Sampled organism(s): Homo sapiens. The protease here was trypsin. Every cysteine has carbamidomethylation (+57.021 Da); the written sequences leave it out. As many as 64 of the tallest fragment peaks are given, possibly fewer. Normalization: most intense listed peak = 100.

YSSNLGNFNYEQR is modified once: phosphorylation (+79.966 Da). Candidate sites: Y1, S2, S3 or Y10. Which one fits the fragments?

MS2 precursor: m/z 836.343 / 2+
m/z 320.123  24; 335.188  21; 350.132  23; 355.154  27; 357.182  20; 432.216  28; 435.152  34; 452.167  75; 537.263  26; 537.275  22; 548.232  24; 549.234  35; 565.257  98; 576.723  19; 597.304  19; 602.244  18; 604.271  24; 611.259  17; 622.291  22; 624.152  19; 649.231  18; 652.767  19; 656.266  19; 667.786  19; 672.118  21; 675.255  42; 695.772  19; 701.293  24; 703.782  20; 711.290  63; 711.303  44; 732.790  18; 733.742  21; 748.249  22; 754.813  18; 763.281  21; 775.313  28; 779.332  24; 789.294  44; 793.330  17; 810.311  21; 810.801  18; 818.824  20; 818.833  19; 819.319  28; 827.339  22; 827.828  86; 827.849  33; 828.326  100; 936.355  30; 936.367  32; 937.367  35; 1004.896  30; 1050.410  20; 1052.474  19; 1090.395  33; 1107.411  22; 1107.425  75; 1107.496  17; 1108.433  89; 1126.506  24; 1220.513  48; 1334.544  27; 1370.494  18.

Looking at b5 at 565.257, y8 at 1107.425 and y9 at 1220.513, the match is with Y10, not with S3. Agreement with b5 at 565.257, y11²⁺ at 711.290 and y8 at 1107.425 is found for Y10 but not for S2. On the basis of b5 at 565.257, y11²⁺ at 711.290 and y8 at 1107.425, the site that fits is Y10, not Y1. The site is Y10, and the peptide is written YSSNLGNFNY(ph)EQR.

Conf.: very strong, 99%
Explained peaks:
828.326	precursor-NH3²⁺ isotope
565.257	b5
1108.433	y8 isotope
827.828	precursor-NH3²⁺
1107.425	y8
711.290	y11²⁺
1220.513	y9
789.294	y5
675.255	y4
937.367	y6 isotope
435.152	b4-NH3
1090.395	y8-NH3
936.367	y6
432.216	y3
1334.544	y10
604.271	b6-H2O
320.123	b3-H2O
548.232	b5-NH3
827.339	precursor-H2O²⁺
622.291	b6
1050.410	y7
667.786	y10²⁺
602.244	y9-NH3²⁺
754.813	y12²⁺